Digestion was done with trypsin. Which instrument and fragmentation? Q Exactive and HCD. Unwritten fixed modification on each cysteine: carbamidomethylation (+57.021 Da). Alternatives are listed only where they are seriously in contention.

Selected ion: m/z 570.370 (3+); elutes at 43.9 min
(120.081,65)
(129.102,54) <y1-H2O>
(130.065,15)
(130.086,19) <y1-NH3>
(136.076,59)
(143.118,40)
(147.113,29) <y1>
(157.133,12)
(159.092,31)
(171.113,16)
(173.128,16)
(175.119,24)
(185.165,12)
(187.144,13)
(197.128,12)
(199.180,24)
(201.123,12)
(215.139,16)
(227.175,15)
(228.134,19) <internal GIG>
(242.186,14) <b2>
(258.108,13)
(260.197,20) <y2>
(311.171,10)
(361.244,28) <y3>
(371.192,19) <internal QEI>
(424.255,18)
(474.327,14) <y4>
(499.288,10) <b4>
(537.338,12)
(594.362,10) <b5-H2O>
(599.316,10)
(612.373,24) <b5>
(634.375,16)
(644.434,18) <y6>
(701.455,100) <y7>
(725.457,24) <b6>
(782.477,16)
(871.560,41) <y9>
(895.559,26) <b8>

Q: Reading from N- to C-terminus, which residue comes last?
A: Lysine, K.

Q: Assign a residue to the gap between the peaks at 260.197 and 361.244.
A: The residue matching the gap of 101.047 is threonine (T), residue mass 101.048.

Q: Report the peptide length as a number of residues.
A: It has 16 residues.

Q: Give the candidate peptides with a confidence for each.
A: LKQEILLGIGGILTLK
Match confidence: 0.99

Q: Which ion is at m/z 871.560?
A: The peak at m/z 871.560 belongs to y9, i.e. the last 9 residues (GIGGILTLK), charge 1+.

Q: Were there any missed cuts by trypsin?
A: Yes; the enzyme missed 1, after K2.